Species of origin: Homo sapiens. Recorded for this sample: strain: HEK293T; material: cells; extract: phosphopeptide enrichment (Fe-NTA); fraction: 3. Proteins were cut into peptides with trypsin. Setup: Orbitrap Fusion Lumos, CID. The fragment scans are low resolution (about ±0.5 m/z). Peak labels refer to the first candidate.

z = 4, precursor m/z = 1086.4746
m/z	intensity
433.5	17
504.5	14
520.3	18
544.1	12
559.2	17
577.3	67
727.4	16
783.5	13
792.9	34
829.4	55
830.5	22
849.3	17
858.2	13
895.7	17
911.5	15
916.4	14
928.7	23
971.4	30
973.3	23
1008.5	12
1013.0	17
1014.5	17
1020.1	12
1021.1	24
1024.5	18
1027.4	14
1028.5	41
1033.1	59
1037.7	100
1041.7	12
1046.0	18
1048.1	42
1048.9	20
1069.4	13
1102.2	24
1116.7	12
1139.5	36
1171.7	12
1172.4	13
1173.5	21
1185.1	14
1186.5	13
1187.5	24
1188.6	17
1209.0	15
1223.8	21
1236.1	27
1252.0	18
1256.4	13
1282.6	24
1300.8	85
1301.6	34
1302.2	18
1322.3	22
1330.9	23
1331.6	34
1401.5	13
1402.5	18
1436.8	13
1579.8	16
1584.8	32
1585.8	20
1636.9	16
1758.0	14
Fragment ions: y3 = 520.3 | y4-H2O = 559.2 | y4 = 577.3 | b5 = 858.2 | y7 = 916.4 | b6 = 971.4 | y8 = 973.3 | b17-H3PO4(2+) = 1041.7 | y9-H2O or y19-H3PO4(2+) = 1069.4 | y20-H2O(2+) = 1173.5 | b8 = 1187.5 | b8 M+1 = 1188.6 | y22(2+) = 1282.6 | y23(2+) = 1330.9 | b10 = 1402.5 | b26-H3PO4(2+) = 1579.8 | b12-H3PO4 = 1584.8 | b12-H3PO4 M+1 = 1585.8 | b27-H3PO4(2+) = 1636.9
Putative IDs:
  (+229.16)-IEEQELSENTS(+79.97)LPAEEANGS(+79.97)LS(+79.97)EEEANGPELGSGK(+229.16), probability 0.50
  (+229.16)-IEEQELSENT(+79.97)SLPAEEANGS(+79.97)LS(+79.97)EEEANGPELGSGK(+229.16), probability 0.15
  (+229.16)-IEEQELS(+79.97)ENTSLPAEEANGS(+79.97)LS(+79.97)EEEANGPELGSGK(+229.16), probability 0.05
Localization is not certain.
Observed mass: 4341.869 Da